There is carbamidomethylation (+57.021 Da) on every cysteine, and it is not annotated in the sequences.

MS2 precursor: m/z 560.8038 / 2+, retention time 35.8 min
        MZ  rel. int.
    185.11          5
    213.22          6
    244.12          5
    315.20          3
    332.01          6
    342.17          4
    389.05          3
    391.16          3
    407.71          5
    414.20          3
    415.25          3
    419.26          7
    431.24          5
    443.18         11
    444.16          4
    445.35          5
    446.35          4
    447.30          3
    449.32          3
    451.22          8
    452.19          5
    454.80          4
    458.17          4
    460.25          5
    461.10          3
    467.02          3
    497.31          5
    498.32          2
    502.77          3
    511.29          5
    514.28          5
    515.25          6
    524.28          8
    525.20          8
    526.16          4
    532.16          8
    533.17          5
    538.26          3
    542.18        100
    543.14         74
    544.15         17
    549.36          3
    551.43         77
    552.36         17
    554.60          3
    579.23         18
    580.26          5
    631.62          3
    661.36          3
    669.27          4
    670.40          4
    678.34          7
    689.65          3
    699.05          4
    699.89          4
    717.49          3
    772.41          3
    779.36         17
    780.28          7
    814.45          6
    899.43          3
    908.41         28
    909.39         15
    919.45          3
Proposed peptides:
* VLETVQFER, 99%
Modifications: none; Molecular formula: C50H81N13O16; Precursor mass error: +0.6 ppm; Share of listed intensity explained: 54%; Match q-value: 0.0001; Protein: USP domain-containing protein (CHLRE_12g508250v5, A0A2K3D2Q9); Protein's organism: Chlamydomonas reinhardtii; Measured neutral mass: 1119.593 Da; Stretches of unproven order: V1-L2, F7-R9
Marked peaks:
- a2, 185.11
- b2, 213.22
- b3, 342.17
- a4, 415.25
- b4, 443.18
- b4 isotope, 444.16
- y3, 451.22
- a5, 514.28
- b5-H2O, 524.28
- b5, 542.18
- parent-H2O++, 551.43
- y4, 579.23
- y4 isotope, 580.26
- b6, 670.40
- y5, 678.34
- y6, 779.36
- y6 isotope, 780.28
- y7, 908.41
- y7 isotope, 909.39

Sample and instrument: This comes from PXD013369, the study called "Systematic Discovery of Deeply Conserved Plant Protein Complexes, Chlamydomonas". The sample originates from Chlamydomonas reinhardtii. Co-fractionation mass spectrometry (CF-MS) of Chlamydomonas reinhardtii native protein extracts, used to find conserved plant protein complexes. Whole-organism extract of strain UTEX 90 was separated by size exclusion and by ion exchange chromatography. An attempted nuclear extract of the cell-wall-less strain UTEX 2337 was separated by size exclusion. Each fraction was analysed by LC-MS/MS. Sample conditions: run type: fraction series; material: whole cells; fraction: 50. The proteins had been digested by trypsin. Peptides were fragmented with CID. Fragment tolerance: 0.5 m/z.